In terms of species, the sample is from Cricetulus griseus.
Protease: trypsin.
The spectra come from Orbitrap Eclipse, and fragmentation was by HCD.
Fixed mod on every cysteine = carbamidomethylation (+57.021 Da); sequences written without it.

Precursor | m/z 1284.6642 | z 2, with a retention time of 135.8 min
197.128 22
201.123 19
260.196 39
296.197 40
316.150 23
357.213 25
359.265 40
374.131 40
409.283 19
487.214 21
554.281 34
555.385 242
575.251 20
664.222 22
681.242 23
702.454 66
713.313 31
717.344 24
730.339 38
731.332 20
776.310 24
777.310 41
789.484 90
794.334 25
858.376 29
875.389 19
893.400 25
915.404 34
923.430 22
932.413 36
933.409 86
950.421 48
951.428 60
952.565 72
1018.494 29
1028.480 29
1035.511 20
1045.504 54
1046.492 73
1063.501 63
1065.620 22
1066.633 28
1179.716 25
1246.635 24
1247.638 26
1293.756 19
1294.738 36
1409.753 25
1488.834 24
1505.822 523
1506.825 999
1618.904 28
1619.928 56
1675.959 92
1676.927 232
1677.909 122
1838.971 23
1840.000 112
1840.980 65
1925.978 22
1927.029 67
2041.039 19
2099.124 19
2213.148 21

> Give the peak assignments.
260.196 (y2), 359.265 (y3), 555.385 (y5), 702.454 (y6), 789.484 (y7), 1293.756 (y11), 1505.822 (y13), 1618.904 (y14), 1838.971 (y16), 357.213 (b4), 730.339 (b8), 893.400 (b9), 950.421 (b10), 1063.501 (b11), 1247.638 (y23-NH3^2), 713.313 (b8-NH3), 875.389 (b9-H2O), 932.413 (b10-H2O), 1045.504 (b11-H2O), 1035.511 (a11), 197.128 (int(PV)), 201.123 (int(IS)), 296.197 (int(PVV)), 316.150 (int(ISD)), 374.131 (int(SDGN)), 409.283 (int(PVVI)), 554.281 (int(PDDLL)), 717.344 (int(PDDLLY))

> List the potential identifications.
GVISDGNSYGIPDDLLYSFPVVIK 0.99